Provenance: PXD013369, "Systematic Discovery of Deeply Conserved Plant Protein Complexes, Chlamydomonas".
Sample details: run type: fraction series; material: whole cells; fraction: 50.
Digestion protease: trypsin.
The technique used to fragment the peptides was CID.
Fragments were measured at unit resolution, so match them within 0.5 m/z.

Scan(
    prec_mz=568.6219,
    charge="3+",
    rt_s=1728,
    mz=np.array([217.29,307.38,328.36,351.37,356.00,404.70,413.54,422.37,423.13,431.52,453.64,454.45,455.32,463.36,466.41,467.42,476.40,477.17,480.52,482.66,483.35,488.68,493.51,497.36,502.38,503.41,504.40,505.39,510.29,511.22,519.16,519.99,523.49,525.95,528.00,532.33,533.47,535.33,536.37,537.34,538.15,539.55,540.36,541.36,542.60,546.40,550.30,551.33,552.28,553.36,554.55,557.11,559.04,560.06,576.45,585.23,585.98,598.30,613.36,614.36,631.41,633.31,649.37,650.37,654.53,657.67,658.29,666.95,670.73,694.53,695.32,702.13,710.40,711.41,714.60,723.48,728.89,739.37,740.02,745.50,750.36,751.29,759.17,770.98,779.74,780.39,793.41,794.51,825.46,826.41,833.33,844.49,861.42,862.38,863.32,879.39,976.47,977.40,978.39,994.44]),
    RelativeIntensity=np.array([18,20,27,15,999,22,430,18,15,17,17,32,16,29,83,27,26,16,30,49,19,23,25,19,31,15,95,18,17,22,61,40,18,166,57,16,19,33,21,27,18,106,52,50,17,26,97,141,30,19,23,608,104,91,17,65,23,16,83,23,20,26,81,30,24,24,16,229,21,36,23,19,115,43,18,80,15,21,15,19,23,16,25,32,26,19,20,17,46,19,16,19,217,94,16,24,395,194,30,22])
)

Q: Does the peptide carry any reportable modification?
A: No, there is none to report.

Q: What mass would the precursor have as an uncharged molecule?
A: Neutral mass = 3 × (m/z − 1.00728) = 1702.844 Da.

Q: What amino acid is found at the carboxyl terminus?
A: The residue is arginine (R).

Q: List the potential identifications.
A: EPGLRNPDDPFYKR 99%

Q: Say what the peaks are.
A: 466.41 = y3, 613.36 = y4, 710.40 = y5, 356.00 = y5(2+), 825.46 = y6, 413.54 = y6(2+), 654.53 = y10(2+), 739.37 = y12(2+), 525.95 = y13(3+), 879.39 = b8, 994.44 = b9, 546.40 = b10(2+), 535.33 = b5-H2O, 649.37 = b6-H2O, 861.42 = b8-H2O, 976.47 = b9-H2O, 467.42 = y3 isotope, 614.36 = y4 isotope, 711.41 = y5 isotope, 826.41 = y6 isotope, 862.38 = b8-H2O isotope, 977.40 = b9-H2O isotope

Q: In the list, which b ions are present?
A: b8, b9 and b10.

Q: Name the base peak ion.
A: m/z 356.00 is y5(2+): the last 5 residues (PFYKR), charge 2+.

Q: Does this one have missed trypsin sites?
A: 2 skipped, after R5 and K13.